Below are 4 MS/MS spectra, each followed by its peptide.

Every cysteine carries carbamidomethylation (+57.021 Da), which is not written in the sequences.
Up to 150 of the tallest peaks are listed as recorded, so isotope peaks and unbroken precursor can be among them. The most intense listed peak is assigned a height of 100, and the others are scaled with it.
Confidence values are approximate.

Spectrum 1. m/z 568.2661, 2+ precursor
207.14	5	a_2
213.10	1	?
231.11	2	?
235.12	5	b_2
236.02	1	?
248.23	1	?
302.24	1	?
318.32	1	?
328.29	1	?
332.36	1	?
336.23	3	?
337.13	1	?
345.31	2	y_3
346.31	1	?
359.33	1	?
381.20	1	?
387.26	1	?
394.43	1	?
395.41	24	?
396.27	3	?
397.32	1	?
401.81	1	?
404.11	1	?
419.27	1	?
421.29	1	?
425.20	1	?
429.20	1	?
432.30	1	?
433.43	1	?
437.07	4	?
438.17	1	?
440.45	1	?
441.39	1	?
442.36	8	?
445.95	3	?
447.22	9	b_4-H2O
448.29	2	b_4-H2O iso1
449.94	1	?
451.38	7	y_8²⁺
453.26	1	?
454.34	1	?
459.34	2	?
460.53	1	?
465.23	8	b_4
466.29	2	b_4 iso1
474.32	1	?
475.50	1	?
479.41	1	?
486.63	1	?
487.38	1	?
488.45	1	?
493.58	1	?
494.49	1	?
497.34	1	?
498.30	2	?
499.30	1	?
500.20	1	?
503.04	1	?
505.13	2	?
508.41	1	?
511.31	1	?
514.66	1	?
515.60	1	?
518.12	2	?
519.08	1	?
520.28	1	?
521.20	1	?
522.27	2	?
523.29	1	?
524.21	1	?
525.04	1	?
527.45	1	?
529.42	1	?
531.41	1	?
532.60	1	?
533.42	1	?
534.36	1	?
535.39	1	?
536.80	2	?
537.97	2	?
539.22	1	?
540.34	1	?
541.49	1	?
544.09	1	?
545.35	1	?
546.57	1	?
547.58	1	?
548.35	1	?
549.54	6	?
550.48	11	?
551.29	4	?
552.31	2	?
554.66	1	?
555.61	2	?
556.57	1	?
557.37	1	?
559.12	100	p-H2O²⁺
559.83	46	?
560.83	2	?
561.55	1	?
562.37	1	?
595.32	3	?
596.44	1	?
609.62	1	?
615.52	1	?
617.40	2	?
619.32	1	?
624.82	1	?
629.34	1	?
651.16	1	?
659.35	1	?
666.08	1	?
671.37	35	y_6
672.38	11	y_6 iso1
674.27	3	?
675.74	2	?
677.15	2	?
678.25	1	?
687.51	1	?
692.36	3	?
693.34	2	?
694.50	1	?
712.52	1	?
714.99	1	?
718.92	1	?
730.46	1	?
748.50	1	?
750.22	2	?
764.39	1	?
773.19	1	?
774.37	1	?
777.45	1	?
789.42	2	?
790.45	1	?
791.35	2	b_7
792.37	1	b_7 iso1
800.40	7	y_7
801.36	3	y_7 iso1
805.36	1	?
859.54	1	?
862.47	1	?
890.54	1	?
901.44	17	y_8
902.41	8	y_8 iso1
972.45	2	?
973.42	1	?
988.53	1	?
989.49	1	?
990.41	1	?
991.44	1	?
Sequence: YATEPDNPTK (99%)
Formula: C49H74N12O19 | Measured neutral mass: 1134.518 Da

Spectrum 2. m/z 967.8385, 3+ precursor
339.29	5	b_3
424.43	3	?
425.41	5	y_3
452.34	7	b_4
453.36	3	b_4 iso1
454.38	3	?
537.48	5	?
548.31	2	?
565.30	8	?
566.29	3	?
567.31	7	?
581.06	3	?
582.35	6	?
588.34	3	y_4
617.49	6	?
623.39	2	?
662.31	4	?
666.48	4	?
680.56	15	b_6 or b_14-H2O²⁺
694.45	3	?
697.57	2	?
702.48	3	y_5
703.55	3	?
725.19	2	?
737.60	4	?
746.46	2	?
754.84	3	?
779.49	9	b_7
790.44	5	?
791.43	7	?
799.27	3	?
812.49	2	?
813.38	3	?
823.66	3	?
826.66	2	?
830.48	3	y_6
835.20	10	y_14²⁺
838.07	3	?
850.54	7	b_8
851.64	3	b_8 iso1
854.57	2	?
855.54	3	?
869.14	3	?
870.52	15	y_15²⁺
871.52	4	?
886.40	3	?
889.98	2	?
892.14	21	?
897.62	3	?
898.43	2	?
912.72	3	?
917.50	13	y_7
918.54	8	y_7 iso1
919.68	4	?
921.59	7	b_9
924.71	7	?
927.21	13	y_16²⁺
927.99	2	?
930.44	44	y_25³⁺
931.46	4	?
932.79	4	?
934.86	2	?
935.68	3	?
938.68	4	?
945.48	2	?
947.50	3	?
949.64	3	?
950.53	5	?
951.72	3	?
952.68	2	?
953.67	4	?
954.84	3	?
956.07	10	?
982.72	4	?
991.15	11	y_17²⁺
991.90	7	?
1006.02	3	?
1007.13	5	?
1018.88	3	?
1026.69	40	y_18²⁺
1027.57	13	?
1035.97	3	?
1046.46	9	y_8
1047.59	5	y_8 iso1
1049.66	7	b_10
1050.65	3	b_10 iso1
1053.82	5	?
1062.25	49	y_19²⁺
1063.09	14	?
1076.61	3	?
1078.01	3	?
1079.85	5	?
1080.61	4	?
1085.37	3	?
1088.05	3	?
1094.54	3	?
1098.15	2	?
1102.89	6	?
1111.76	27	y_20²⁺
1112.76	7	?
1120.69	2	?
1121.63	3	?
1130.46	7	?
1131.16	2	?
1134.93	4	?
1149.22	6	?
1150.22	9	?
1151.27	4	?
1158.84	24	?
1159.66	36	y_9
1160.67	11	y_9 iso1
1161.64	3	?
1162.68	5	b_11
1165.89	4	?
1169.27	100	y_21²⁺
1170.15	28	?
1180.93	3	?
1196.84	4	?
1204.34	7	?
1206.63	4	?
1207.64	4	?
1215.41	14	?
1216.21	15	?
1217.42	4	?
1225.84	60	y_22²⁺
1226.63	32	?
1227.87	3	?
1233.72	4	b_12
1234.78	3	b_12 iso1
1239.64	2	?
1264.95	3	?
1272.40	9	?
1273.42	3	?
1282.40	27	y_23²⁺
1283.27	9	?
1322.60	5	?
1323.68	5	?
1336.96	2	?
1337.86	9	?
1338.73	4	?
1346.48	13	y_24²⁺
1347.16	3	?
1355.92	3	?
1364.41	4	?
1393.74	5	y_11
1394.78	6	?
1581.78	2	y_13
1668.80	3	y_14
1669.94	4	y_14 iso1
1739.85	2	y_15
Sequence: LPQLIDVAAQIASGMAYLESQNYIHR (99%)
Formula: C129H205N35O39S | Measured neutral mass: 2900.494 Da

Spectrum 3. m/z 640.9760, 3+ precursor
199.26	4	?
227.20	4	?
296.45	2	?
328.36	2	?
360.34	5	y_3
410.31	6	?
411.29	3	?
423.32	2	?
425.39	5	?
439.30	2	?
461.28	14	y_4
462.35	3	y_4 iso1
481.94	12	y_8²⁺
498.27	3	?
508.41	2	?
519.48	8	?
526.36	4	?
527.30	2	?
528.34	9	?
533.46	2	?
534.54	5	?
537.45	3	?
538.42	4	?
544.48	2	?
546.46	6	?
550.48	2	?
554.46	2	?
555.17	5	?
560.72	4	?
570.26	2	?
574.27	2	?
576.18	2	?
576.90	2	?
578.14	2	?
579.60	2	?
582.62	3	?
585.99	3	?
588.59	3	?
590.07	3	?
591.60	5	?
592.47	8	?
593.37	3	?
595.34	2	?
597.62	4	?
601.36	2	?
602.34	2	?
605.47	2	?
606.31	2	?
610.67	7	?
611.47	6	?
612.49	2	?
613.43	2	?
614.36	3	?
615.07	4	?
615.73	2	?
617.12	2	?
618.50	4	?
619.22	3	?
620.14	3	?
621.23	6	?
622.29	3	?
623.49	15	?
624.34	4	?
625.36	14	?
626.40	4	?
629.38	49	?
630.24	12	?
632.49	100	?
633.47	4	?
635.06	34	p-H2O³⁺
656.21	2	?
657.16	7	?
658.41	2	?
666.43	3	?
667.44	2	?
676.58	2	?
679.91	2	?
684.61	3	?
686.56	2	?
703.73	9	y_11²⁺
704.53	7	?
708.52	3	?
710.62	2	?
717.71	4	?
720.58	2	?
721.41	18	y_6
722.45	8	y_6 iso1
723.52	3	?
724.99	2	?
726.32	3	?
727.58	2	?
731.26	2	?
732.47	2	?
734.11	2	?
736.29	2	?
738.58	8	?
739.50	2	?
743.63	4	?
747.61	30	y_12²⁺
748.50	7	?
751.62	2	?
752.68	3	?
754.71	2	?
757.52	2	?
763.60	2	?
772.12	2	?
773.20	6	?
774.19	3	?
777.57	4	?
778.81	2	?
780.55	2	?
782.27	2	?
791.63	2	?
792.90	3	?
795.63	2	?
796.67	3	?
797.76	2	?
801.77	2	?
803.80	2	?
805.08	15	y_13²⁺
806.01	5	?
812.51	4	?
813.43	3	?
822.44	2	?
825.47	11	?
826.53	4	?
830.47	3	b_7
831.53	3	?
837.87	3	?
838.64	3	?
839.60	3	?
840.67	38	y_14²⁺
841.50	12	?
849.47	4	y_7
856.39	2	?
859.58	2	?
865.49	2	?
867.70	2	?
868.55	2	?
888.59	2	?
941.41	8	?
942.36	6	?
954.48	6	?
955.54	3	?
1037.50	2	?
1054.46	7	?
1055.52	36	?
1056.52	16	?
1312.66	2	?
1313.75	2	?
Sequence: QLADSWEELKEMTANR (99%)
Formula: C81H129N23O29S | Measured neutral mass: 1919.906 Da

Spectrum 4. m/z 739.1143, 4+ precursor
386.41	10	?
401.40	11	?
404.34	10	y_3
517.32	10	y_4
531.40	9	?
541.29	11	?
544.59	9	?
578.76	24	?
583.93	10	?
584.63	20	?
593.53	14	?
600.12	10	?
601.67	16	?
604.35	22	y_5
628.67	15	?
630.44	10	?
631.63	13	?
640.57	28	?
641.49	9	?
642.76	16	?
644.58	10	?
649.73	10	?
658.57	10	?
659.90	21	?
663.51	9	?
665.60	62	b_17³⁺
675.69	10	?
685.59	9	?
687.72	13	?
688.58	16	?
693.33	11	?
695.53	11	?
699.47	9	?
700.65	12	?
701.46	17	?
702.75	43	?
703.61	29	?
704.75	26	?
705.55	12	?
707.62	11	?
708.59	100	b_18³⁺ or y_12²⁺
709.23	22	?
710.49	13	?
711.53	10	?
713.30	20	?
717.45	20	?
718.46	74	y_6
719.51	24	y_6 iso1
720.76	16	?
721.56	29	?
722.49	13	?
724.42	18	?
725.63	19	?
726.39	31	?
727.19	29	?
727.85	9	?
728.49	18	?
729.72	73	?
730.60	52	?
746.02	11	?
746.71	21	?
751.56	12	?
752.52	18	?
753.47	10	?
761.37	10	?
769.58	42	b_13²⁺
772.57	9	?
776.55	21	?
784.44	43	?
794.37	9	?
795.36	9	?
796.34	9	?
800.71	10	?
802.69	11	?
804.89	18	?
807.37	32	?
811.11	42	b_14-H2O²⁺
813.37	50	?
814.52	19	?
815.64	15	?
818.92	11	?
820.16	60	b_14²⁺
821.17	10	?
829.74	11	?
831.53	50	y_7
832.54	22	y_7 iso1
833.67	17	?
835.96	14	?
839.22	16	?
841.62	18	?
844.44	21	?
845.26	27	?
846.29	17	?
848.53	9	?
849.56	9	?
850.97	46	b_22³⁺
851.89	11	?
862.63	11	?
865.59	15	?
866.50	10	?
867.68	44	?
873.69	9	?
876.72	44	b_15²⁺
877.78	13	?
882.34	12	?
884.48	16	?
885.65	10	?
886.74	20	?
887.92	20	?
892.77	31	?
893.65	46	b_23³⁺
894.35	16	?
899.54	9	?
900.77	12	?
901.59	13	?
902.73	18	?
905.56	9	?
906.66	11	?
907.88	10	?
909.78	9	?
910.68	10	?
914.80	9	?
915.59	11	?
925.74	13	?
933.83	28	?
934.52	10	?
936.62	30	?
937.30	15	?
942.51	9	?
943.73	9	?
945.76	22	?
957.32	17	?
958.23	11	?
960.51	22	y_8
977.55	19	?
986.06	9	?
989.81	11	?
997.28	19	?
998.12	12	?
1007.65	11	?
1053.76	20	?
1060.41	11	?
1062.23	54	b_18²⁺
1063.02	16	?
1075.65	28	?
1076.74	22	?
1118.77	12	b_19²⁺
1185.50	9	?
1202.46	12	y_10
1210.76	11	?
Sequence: VHAEQEEKNTLEETLNQEINSLQEK (99%)
Formula: C123H201N35O49 | Measured neutral mass: 2952.428 Da

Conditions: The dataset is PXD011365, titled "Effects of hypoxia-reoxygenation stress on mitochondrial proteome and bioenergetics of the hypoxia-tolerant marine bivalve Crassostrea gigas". Taxonomy: Magallana gigas. Cleaved with trypsin. Low-resolution MS/MS; allow 0.5 m/z on fragment masses.